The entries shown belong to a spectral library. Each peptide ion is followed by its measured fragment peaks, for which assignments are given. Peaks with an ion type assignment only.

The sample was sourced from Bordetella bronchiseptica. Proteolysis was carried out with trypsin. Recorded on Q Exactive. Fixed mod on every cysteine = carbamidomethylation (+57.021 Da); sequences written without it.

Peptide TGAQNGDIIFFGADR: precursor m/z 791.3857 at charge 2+
101.071 43 immonium Q
120.081 10 immonium F
129.066 13 internal-GA
131.082 13 a2
158.093 6 y1-NH3
159.076 76 b2
172.072 5 internal-NG
175.119 67 y1
200.103 27 internal-AQ
212.103 16 b3-H2O
230.113 40 b3
243.109 9 internal-QN
257.124 8 internal-GAQ
273.119 8 y2-NH3
286.139 5 internal-GDI
287.098 7 internal-NGD
290.146 10 y2
330.178 6 a4
358.172 21 b4
361.182 6 y3
400.181 5 internal-NGDI
401.178 8 y4-NH3
415.157 6 internal-QNGD
418.204 46 y4
455.188 11 b5-NH3
472.214 4 b5
512.210 15 b6-NH3
548.246 7 y5-NH3
565.273 49 y5
626.253 4 b7-H2O
627.236 14 b7-NH3
644.265 10 b7
695.309 8 y6-NH3
712.340 100 y6
825.425 81 y7
938.509 51 y8
1053.536 24 y9
1110.557 54 y10
1207.576 10 y11-NH3
1224.600 61 y11
1335.634 10 y12-NH3
Confidence: 0.99

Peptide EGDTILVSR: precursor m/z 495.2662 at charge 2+
102.055 15 a1
112.087 7 immonium R-NH3
158.092 13 y1-NH3
159.077 9 a2
159.112 6 internal-VS-CO
169.061 18 b2-H2O
169.098 9 internal-VS-H2O
175.119 59 y1
185.165 13 internal-LV-CO
187.071 7 b2
187.108 5 internal-VS
187.144 10 internal-TI-CO
189.087 19 internal-DT-CO
199.072 10 internal-DT-H2O
199.181 18 internal-IL-CO
213.158 5 internal-LV
215.139 5 internal-TI
217.082 15 internal-DT
227.176 9 internal-IL
245.124 20 y2-NH3
262.151 39 y2
274.103 5 a3
284.088 16 b3-H2O
344.192 6 y3-NH3
361.220 47 y3
385.137 37 b4-H2O
474.305 100 y4
587.390 35 y5
688.435 18 y6
803.461 7 y7
860.491 7 y8
Confidence: 0.99

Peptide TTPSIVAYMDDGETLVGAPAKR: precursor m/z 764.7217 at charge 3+
102.055 5 immonium E
104.053 9 immonium M
129.102 13 internal-VG-CO
136.076 31 immonium Y
157.097 34 internal-VG
159.076 5 internal-GE-CO
171.113 6 internal-VA
173.128 7 internal-SI-CO
175.107 32 a2
175.119 22 y1
185.092 54 b2-H2O
185.165 8 internal-IV-CO
187.071 6 internal-GE
187.144 7 internal-TL-CO
201.123 7 internal-SI
203.102 21 b2
207.112 10 internal-AY-CO
213.159 6 internal-IV
215.139 5 internal-TL
235.107 9 internal-AY
270.181 9 internal-LVG
280.165 40 internal-PSI-H2O
297.192 7 internal-PAK
298.175 40 internal-PSI
300.189 7 internal-SIV
302.097 4 internal-DGE
334.176 7 internal-VAY
349.719 5 y7++
362.101 4 internal-MDD
397.244 19 internal-PSIV
454.277 6 y4-NH3
468.281 13 internal-PSIVA
471.303 44 y4
542.341 12 y5
582.336 4 y6-NH3
599.362 100 y6
631.346 11 internal-PSIVAY
698.430 55 y7
730.365 5 y14++
811.514 19 y8
811.894 8 y15++
847.416 9 y16++
896.946 6 y17++
912.562 21 y9
1098.626 16 y11
1213.650 9 y12
1328.679 16 y13
1459.722 10 y14
1622.790 5 y15
Confidence: 0.99

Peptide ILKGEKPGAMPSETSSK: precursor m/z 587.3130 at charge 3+
102.055 4 immonium E
129.102 100 y1-H2O
130.086 6 y1-NH3
147.113 12 y1
199.180 29 a2
216.135 3 y2-H2O
226.118 6 internal-PGA
227.175 8 b2
234.146 7 y2
315.165 6 internal-KGE
321.177 5 y3
357.158 4 internal-PGAM
368.179 5 y7++
422.220 6 y4
443.261 12 internal-KGEK
638.301 5 y6
735.352 38 y7
767.381 7 y15++
866.401 5 y8
1091.500 29 y11
Confidence: 0.99

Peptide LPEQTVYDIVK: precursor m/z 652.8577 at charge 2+
101.071 47 immonium Q
102.055 31 immonium E
129.102 100 y1-H2O
130.086 57 y1-NH3
136.075 33 immonium Y
147.112 78 y1
183.149 44 a2
211.144 24 b2
246.179 32 y2
340.186 10 b3
355.161 32 internal-PEQ
596.314 22 y10++
637.353 20 y5
736.422 16 y6
837.470 17 y7
946.445 21 b8
965.524 27 y8
1094.569 26 y9
Confidence: 0.99